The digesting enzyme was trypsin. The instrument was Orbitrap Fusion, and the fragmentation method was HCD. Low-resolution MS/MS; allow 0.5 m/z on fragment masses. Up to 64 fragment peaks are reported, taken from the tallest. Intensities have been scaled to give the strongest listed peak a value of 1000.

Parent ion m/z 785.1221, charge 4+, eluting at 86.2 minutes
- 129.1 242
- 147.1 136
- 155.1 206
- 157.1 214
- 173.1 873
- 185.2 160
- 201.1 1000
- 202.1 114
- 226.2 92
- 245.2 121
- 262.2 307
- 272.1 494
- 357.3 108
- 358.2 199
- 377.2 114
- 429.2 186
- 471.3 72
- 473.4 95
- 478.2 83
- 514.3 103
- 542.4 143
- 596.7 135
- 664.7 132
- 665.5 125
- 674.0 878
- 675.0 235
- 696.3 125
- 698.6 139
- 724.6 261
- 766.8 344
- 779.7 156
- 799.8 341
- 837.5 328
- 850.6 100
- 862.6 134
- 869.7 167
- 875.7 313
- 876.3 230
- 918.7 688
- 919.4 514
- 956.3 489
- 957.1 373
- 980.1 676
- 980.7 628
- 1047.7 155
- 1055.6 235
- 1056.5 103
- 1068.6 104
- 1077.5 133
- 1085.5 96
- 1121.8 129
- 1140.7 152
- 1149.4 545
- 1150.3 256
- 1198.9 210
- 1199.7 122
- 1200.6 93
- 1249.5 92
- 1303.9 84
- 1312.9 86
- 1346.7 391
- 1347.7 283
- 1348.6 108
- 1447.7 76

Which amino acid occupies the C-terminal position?
The residue is lysine (K).

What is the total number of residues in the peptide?
Length: 28 residues.

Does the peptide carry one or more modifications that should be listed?
No, none.

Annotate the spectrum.
mz,ion
129.1,y1-H2O
147.1,y1
173.1,a2
201.1,b2
245.2,y2-NH3
262.2,y2
272.1,b3
357.3,a4
377.2,y3
478.2,y4
514.3,b5
596.7,y10(2+)
674.0,y12(2+)
696.3,y6
698.6,y18(3+)
724.6,y13(2+) or b7-H2O
766.8,y20(3+)
799.8,y21(3+)
875.7,y23(3+)
918.7,y16(2+) or y24(3+)
956.3,y25(3+)
980.1,y26(3+)
1055.6,y9
1056.5,y9 M+1
1149.4,y20(2+)
1198.9,y21(2+)
1249.5,y11
1312.9,y23(2+)
1346.7,y12
1347.7,y12 M+1
1447.7,y13

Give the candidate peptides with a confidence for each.
* AEALEDLVGFKELFQTPGHTEESMTDDK (prob. 99%)

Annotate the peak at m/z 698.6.
The peak at m/z 698.6 is the ion y18(3+), which here means the last 18 residues (KELFQTPGHTEESMTDDK), charge 3+.